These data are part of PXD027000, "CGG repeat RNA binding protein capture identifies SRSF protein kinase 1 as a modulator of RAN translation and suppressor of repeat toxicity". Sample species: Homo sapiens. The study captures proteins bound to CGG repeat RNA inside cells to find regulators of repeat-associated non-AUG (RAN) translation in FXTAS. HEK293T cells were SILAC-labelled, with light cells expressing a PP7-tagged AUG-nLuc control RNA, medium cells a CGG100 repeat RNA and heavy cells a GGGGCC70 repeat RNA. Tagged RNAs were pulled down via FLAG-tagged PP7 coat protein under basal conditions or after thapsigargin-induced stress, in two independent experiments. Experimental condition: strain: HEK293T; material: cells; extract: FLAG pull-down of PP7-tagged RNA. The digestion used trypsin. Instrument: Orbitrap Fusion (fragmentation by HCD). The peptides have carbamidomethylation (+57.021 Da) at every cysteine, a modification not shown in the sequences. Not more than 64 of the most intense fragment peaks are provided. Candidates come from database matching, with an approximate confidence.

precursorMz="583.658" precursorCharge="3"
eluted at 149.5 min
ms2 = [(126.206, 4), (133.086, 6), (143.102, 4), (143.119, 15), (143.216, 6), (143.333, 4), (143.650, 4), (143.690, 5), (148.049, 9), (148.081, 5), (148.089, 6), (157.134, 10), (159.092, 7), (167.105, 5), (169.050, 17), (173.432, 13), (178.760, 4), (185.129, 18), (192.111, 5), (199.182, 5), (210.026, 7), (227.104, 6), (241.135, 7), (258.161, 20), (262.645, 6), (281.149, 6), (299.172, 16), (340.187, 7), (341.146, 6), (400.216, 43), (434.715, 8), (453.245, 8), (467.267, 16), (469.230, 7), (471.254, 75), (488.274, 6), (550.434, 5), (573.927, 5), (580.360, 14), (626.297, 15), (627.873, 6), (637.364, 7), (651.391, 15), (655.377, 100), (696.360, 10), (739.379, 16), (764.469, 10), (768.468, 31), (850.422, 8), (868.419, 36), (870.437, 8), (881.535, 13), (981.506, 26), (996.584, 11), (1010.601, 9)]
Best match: WVGGPEIELIAIATGGR(+10)
How sure: 0.99
PTMs: a heavy SILAC label on R17
Elemental formula: C73[13C]6H127N17[15N]4O23
Share of listed intensity explained: 64%
Bonds covered: 9 of 16
Protein's organism: Homo sapiens
Precursor neutral mass: 1747.952 Da
Order not fixed by the main ion series: W1-E6, A11-I12
Assignments: 185.129 y1, 299.172 y3, 400.216 y4, 471.254 y5, 655.377 y7, 768.468 y8, 881.535 y9, 1010.601 y10, 626.297 b6, 739.379 b7, 868.419 b8, 981.506 b9, 453.245 y5-H2O, 637.364 y7-H2O, 850.422 b8-H2O, 258.161 a2, 227.104 internal PE, 340.187 internal PEI, 341.146 internal GGPE, 469.230 internal PEIE, 159.092 Imm-W